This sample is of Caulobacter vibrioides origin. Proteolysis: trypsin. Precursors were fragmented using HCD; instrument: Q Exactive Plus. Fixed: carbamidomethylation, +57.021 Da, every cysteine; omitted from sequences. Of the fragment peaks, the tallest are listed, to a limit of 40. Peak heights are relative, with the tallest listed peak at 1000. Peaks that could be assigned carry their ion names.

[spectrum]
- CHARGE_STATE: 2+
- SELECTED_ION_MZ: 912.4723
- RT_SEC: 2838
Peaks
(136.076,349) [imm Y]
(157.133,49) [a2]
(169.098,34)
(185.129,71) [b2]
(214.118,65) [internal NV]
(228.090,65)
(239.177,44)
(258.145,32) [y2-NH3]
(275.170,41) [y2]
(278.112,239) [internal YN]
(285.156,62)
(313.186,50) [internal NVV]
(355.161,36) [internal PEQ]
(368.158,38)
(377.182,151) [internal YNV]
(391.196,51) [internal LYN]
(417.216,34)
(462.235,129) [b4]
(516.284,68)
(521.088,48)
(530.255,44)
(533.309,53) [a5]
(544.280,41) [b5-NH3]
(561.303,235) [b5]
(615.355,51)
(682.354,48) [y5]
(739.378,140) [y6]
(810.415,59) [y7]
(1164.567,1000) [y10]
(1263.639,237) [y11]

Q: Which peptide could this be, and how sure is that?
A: ALYNVVPEQAGPYFQK
Confidence: very strong, 99%
Other contenders: -

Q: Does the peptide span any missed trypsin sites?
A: Missed sites: 0.

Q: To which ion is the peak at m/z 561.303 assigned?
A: m/z 561.303 is assigned as b5, that is, the first 5 residues (ALYNV), charge 1+.

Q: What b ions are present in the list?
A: b2, b4 and b5.